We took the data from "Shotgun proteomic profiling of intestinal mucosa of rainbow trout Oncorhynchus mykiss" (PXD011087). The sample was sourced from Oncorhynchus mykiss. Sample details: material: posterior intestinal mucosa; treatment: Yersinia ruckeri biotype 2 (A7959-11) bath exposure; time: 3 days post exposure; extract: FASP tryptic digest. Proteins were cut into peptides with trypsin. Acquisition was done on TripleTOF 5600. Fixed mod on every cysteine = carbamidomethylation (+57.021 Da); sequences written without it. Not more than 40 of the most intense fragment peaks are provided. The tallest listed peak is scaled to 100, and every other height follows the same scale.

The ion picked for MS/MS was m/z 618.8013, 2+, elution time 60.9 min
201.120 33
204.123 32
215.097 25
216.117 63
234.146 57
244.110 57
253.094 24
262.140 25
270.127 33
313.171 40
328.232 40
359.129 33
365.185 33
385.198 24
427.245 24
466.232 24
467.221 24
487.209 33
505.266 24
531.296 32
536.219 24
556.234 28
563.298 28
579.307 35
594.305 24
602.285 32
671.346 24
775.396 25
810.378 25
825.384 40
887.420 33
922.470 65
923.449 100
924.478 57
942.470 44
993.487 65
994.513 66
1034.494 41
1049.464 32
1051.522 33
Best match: GWDEGILTMSK, 0.99
Elemental formula: C54H85N13O18S | Calculated mass: 1235.5856 Da | Precursor mass error: +2.0 ppm | Source protein: peptidylprolyl isomerase (FKBP3, C1BHS5) | Stretches of unproven order: G1-W2, E4-I6, S10-K11
Peak annotations:
234.146  y2
365.185  y3
466.232  y4
579.307  y5
993.487  y9
244.110  b2
359.129  b3
216.117  a2